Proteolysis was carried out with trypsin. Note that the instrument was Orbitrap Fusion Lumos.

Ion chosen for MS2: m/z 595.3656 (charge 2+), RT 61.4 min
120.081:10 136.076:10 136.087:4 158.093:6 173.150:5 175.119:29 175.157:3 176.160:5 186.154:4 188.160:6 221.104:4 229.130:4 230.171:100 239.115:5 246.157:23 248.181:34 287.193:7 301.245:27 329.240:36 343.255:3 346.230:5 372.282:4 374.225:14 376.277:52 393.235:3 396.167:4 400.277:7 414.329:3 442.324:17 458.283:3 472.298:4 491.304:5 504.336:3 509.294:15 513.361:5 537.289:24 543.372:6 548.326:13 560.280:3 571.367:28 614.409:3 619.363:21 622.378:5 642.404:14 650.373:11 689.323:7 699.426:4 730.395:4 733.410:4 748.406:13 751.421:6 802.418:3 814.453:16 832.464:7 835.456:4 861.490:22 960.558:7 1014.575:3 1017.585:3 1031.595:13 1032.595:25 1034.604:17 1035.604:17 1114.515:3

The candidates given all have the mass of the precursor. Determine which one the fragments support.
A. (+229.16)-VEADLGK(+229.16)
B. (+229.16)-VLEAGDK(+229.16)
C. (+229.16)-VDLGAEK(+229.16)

Choose B, (+229.16)-VLEAGDK(+229.16).

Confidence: confident
Assignments:
| m/z | ion |
|---|---|
| 230.171 | intact tag |
| 376.277 | y(1) |
| 329.240 | b(1) |
| 571.367 | b(3) |
| 301.245 | a(1) |
| 861.490 | y(6) |
| 619.363 | y(4) |
| 442.324 | b(2) |
| 814.453 | b(6) |
| 642.404 | b(4) |
| 548.326 | y(3) |
| 748.406 | y(5) |
| 543.372 | a(3) |
| 491.304 | y(2) |
| 699.426 | b(5) |
| 730.395 | y(5)-H2O |
| 414.329 | a(2) |
| 614.409 | a(4) |